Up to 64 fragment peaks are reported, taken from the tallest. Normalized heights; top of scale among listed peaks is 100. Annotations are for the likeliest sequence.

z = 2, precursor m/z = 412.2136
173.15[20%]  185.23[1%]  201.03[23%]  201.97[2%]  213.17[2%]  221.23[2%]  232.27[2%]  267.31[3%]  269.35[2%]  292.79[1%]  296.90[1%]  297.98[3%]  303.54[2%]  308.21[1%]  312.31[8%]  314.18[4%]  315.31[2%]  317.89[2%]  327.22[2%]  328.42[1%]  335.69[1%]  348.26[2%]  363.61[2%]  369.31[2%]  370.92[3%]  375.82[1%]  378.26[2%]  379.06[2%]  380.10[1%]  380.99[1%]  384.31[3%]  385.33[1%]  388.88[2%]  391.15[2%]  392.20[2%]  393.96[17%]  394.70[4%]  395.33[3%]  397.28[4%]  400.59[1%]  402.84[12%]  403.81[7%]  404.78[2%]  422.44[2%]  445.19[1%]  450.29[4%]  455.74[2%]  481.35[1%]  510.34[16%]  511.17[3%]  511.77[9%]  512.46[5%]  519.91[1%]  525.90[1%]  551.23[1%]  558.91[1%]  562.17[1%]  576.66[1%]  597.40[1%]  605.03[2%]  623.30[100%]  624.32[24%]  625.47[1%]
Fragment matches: 379.06 (y3) | 510.34 (y4) | 623.30 (y5) | 312.31 (y5^2+) | 201.03 (b2) | 314.18 (b3) | 173.15 (a2) | 511.17 (y4 isotope) | 624.32 (y5 isotope)
Possible identities: {"TVLMM[Oxidation]GR": "highly likely", "TVLM[Oxidation]MGR": "less likely"}
Formula: C33H62N10O10S2
Theoretical neutral mass: 822.4092 Da
Error: +4.2 ppm
Share of listed intensity explained: 59%
Bond coverage: 3 of 6
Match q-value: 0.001
Source protein: Elongation factor 2 (Tb10.70.2650, Q38BE4)
Organism: Trypanosoma brucei
Measured neutral mass: 822.413 Da
Order taken from the database: T1-V2, M5-R7

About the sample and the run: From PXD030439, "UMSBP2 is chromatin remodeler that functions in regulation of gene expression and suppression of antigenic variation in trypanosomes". Organism of origin: Trypanosoma brucei. The sample: material: cell lysate; treatment: affinity pull-down with TbUMSBP2 bait; extract: high-salt eluate, SDS-PAGE gel band, tryptic digest. Protease for the digest: trypsin. Spectra from LTQ Orbitrap, fragmentation method CID. MS2 resolution: low (0.5 m/z tolerance).